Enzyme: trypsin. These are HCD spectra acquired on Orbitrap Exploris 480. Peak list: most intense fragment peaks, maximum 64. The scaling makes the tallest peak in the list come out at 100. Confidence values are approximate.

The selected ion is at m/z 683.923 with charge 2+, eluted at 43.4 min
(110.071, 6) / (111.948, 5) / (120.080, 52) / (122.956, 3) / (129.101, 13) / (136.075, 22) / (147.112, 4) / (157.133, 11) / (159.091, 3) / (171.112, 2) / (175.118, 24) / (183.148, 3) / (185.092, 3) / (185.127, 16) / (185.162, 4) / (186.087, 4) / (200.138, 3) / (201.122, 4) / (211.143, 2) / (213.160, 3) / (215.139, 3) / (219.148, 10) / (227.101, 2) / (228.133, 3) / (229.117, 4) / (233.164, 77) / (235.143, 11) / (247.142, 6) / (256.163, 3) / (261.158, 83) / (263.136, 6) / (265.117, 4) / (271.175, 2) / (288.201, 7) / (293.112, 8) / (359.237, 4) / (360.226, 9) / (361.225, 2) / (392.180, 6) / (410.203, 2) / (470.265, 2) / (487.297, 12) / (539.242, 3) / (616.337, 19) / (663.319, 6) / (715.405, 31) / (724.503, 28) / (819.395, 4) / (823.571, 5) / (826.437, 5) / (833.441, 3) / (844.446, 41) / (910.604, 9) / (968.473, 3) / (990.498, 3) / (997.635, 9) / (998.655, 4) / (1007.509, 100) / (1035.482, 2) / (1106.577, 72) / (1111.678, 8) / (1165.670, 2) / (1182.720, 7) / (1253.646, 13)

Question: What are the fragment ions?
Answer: 175.12 y1 | 288.20 y2 | 724.50 y6 | 823.57 y7 | 910.60 y8 | 997.64 y9 | 1111.68 y10 | 1182.72 y11 | 185.13 b2 | 256.16 b3 | 271.18 y2-NH3 | 157.13 a2

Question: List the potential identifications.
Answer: IAANSSVPLLIIR
Confidence: confident

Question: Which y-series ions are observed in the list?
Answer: y1, y2, y6, y7, y8, y9, y10 and y11.